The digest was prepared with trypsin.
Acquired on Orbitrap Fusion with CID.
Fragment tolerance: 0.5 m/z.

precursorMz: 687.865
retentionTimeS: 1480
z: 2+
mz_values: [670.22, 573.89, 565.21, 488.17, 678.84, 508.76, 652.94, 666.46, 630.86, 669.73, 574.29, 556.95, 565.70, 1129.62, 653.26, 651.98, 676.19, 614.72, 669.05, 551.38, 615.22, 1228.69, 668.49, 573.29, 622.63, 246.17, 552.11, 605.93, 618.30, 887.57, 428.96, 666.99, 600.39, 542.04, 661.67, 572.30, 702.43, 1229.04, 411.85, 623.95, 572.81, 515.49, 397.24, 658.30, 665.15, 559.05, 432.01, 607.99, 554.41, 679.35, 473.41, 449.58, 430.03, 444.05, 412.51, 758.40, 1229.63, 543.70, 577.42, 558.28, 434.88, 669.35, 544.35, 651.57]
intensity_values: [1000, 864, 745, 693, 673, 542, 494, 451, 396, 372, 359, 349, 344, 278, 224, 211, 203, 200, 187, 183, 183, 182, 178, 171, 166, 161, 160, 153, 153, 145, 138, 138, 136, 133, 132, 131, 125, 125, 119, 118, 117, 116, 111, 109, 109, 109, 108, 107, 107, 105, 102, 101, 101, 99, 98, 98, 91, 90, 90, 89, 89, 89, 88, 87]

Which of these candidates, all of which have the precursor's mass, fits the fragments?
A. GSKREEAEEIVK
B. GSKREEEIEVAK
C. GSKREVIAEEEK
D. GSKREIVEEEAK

A, i.e. GSKREEAEEIVK.

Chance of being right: 0.99
Explained peaks: 246.17 [y2] | 488.17 [y4] | 508.76 [b9^2] | 552.11 [y9^2] | 558.28 [b5] | 600.39 [y5-NH3] | 678.84 [p-H2O^2] | 758.40 [b7] | 887.57 [b8] | 1129.62 [b10] | 1228.69 [b11]